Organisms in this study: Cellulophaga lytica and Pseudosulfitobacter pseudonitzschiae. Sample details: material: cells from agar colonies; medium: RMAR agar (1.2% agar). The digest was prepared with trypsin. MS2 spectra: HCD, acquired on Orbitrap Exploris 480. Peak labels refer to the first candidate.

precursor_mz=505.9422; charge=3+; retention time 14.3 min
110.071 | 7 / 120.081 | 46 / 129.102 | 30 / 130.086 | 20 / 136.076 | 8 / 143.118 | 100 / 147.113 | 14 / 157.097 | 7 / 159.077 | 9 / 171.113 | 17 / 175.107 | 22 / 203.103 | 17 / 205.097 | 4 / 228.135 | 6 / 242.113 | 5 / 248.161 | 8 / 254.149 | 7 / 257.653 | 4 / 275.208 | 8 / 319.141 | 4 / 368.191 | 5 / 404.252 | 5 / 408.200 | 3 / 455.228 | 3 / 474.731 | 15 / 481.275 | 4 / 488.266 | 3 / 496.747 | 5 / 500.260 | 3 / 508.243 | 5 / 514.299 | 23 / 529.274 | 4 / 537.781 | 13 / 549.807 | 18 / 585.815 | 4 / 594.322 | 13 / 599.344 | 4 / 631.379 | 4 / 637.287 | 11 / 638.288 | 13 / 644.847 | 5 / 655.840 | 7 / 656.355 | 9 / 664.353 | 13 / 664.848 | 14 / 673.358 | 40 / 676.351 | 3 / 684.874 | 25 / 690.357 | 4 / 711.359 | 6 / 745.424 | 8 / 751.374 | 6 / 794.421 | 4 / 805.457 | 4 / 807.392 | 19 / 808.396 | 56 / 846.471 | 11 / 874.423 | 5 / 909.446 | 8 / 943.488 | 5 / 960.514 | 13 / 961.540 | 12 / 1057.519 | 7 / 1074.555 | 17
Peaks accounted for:
129.102	y1-H2O
130.086	y1-NH3
143.118	a2
147.113	y1
159.077	internal-GT
171.113	b2
228.135	b3
275.208	y2
404.252	y3
537.781	y9^2+
585.815	y10-NH3^2+
594.322	y10^2+
631.379	y5
644.847	y11^2+
664.353	y12-H2O^2+
664.848	y12-NH3^2+
673.358	y12^2+
676.351	b13-H2O^2+
745.424	y6
846.471	y7
943.488	y8-NH3
960.514	y8
1057.519	y9-NH3
1074.555	y9
Suggested sequence: GIGTLNNTNNIEKK (99%)
PTMs: none; Intensity explained: 47%; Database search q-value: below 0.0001; Observed mass: 1514.805 Da